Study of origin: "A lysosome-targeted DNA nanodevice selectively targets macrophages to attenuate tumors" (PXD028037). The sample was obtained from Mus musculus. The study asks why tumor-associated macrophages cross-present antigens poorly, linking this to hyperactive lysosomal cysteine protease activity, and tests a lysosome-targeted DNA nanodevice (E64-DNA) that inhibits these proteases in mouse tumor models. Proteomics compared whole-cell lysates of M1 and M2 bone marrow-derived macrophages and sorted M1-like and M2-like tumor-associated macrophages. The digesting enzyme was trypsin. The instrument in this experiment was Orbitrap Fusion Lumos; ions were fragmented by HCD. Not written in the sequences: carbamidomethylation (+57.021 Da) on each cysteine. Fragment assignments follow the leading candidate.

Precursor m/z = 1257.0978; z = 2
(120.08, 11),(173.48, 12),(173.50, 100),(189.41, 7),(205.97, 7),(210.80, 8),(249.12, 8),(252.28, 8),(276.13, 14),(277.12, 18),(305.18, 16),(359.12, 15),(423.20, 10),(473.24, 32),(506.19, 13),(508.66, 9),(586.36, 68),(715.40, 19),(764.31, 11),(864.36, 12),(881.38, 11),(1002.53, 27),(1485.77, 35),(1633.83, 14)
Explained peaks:
m/z 305.18: y3
m/z 586.36: y6
m/z 715.40: y7
m/z 1002.53: y9
m/z 1485.77: y14
m/z 277.12: b2
m/z 881.38: b7
m/z 249.12: a2
m/z 276.13: internal FQ
m/z 359.12: internal QDD
m/z 423.20: internal FFQ
m/z 506.19: internal FQDD
m/z 120.08: F immonium
Potential peptides:
- EFFQDDVFPDTAVTWEPALSAK: 90%
Formula: C117H165N25O37 | Theoretical neutral mass: 2512.1798 Da | Error: +0.5 ppm | Share of listed intensity explained: 55% | Backbone bonds with an ion: 7 of 21 | Source protein: Coronin-7 (Coro7, Q9D2V7) | Location: 818-839